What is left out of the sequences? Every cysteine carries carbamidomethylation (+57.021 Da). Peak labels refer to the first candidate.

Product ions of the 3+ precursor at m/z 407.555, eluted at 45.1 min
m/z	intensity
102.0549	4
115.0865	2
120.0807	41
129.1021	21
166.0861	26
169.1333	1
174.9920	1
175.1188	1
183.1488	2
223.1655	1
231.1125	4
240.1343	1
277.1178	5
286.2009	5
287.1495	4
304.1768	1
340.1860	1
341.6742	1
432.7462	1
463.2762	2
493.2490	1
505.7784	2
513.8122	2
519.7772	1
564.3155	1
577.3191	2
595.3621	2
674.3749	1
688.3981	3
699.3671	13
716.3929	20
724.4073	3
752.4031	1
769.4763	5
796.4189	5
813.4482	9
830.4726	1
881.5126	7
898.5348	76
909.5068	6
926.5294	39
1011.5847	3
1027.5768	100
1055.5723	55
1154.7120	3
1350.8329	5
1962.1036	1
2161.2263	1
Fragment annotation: 102.0549 imm E, 120.0807 imm F, 166.0861 y1, 277.1178 y2-H2O, 287.1495 b2-NH3, 304.1768 b2, 340.1860 PLE internal, 519.7772 b8-NH3²⁺, 688.3981 a5, 699.3671 b5-NH3, 716.3929 b5, 796.4189 b6-NH3, 813.4482 b6, 898.5348 a7, 909.5068 b7-NH3, 926.5294 b7, 1027.5768 a8, 1055.5723 b8
Leading candidate: FRQQRPLEF
How sure: 99%
Also possible: none close
PTMs: none; Explained intensity: 83%; Bonds covered: 5 of 8; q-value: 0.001; Protein: Myeloid leukemia factor 2 (MLF2, Q15773); Taxon: Homo sapiens; Residues the ladder does not order: F1-R2, Q3-R5

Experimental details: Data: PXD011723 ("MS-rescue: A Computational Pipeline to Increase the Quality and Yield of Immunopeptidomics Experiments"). The biological material was derived from Homo sapiens. The sample: strain: Jurkat; material: cells; health: T-cell acute lymphoblastic leukemia; treatment: lysis with Triton X-100; dose: 0.113% (w/v); detergent concentration: high relative to critical micelle concentration; extract: HLA class I immunoprecipitation (W6/32); fraction: pooled odd fractions. Proteolytic digestion was not part of the sample preparation. The data come from Orbitrap Fusion Lumos.